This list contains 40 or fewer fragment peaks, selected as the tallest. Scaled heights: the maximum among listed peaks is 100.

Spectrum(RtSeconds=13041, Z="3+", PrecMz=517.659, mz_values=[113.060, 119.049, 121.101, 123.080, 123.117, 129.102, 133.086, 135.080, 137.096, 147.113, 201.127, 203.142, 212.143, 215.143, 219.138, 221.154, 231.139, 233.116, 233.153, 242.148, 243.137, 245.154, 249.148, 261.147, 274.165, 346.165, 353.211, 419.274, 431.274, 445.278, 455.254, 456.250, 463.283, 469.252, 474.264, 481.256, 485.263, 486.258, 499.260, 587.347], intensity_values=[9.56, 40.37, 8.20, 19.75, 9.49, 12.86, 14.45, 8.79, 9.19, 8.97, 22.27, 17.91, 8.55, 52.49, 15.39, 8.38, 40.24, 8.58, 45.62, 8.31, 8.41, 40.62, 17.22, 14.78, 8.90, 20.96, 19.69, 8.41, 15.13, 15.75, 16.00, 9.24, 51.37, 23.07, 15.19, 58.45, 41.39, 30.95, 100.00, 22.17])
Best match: AGLALGALALLLQ[+0.9840]GLR 40%
Observed mass: 1549.955 Da
Fragment annotation: 242.148 b3, 474.264 y4, 587.347 y5

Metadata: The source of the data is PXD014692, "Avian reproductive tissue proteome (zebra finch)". The material is from Taeniopygia guttata. The protease here was trypsin. The measurements used Q Exactive as the mass spectrometer and HCD for fragmentation.